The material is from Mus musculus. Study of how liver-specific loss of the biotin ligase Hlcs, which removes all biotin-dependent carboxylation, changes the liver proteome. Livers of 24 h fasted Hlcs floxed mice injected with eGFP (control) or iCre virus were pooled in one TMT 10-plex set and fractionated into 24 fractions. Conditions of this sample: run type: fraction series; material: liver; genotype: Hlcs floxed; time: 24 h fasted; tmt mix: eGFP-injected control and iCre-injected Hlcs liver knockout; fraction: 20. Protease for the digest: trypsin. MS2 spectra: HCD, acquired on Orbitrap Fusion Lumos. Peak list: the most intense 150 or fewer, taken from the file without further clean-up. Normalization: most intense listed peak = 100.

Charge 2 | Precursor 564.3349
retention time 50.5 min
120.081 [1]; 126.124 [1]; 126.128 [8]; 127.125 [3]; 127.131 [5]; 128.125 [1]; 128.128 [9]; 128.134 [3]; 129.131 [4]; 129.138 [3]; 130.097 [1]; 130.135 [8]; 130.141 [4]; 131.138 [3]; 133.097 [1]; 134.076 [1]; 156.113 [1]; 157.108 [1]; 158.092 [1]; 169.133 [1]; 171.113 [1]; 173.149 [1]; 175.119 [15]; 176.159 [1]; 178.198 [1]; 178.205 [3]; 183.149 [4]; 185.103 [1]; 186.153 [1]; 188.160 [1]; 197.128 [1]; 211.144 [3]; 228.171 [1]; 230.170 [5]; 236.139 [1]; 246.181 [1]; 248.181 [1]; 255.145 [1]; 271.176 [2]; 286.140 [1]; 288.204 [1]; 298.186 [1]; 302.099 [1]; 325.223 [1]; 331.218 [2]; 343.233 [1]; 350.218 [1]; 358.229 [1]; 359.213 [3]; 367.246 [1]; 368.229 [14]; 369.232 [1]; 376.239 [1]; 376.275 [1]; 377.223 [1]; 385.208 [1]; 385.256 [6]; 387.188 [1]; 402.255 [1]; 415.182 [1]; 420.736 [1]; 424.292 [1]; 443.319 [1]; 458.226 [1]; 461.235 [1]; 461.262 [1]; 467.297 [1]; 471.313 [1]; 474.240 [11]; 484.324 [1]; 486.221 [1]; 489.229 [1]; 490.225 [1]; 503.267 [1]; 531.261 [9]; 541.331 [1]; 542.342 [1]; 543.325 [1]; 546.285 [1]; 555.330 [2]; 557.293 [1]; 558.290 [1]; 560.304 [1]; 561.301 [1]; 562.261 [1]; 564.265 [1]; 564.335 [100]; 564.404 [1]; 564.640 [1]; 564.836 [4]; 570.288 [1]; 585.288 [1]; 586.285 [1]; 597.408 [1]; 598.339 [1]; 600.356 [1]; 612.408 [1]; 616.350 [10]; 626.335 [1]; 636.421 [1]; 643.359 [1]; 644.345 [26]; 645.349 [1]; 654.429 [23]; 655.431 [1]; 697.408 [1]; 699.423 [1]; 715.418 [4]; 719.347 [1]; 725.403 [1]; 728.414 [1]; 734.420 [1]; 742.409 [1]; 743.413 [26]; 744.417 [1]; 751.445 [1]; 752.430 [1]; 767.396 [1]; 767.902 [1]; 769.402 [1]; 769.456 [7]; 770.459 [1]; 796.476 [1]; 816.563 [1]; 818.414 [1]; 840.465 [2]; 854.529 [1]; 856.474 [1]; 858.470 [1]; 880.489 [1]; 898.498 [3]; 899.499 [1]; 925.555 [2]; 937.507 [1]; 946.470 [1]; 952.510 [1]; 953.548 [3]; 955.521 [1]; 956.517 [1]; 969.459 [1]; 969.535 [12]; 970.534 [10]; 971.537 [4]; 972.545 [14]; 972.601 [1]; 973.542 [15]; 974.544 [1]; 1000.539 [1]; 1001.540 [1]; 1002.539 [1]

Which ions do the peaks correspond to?
y1 +R (175.119), y2 +L (288.204), y3 +P (385.256), y4 +V (484.324), y5 +I (597.408), y6 +G (654.429), y7 +D (769.456), b1 +(tmt)-E (359.213), b2 +D (474.240), b3 +G (531.261), b4 +I (644.345), b5 +V (743.413), b6 +P (840.465), b7 +L (953.548), y1-18 (157.108), y1-17 (158.092), y2-17 (271.176), y3-18 (367.246), y3-17 (368.229), y4-17 (467.297), y7-18 (751.445), y7-17 (752.430), b4-18 (626.335), b5-18 (725.403), a1 (331.218), a3 (503.267), a4 (616.350), a5 (715.418), a7 (925.555), p-18^2+ (555.330), p^2+ (564.335), VP-28 internal (169.133), GI internal (171.113), PL-28 internal (183.149), VP internal (197.128), PL internal (211.144), DGI internal (286.140), DGIV internal (385.208), cleaved tag (230.170), reporter ion (126.124), reporter ion (126.128), reporter ion (127.125), reporter ion (127.131), reporter ion (128.125), reporter ion (128.128), reporter ion (128.134), reporter ion (129.131), reporter ion (129.138), reporter ion (130.135), reporter ion (130.141), reporter ion (131.138), y3-17 M+1 (369.232), p^2+ M+1 (564.836), b4 M+1 (645.349), y6 M+1 (655.431), b5 M+1 (744.417), y7 M+1 (770.459)

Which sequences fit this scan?
(tmt)-EDGIVPLR - 0.99

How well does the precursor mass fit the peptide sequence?
The error is +0.3 ppm, given a calculated m/z of 564.3347.

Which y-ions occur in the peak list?
y1, y2, y3, y4, y5, y6 and y7.

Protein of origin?
Thioredoxin-like protein 1 (Txnl1, Q8CDN6), residues 227 to 234.